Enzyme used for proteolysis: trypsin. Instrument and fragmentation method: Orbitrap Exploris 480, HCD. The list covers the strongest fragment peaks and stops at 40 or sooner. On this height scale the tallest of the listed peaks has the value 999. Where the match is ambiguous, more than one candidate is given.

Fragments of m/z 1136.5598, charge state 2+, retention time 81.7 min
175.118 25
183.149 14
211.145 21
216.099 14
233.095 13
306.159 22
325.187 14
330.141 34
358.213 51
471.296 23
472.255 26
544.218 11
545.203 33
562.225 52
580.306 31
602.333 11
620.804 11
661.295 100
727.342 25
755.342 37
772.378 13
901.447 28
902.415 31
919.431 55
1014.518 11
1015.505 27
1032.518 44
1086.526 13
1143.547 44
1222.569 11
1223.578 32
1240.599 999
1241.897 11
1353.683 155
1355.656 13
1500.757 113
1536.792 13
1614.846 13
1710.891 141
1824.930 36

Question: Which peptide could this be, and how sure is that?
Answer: MTSQNPIFIPGPTNIPEEMR [99%]

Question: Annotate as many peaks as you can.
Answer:
175.12: y1
306.16: y2
661.30: y5
1086.53: y9
1143.55: y10
1240.60: y11
620.80: y11++
1353.68: y12
1500.76: y13
1710.89: y15
1824.93: y16
233.10: b2
562.23: b5
919.43: b8
1032.52: b9
1223.58: y11-NH3
544.22: b5-H2O
545.20: b5-NH3
755.34: b7-NH3
902.42: b8-NH3
1014.52: b9-H2O
183.15: internal-PI-CO
211.15: internal-PI
216.10: internal-SQ
325.19: internal-NPI
330.14: internal-SQN
358.21: internal-PIF
471.30: internal-PIFI
472.26: internal-NPIF
580.31: internal-PGPTNI

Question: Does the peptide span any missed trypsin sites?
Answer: Missed cleavages: none.

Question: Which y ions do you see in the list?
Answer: y1, y2, y5, y9, y10, y11, y12, y13, y15 and y16.

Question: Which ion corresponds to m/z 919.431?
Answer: m/z 919.431 is identified as b8, representing the first 8 residues (MTSQNPIF), charge 1+.

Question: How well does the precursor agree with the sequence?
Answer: Error +1.0 ppm vs. calculated m/z 1136.5587.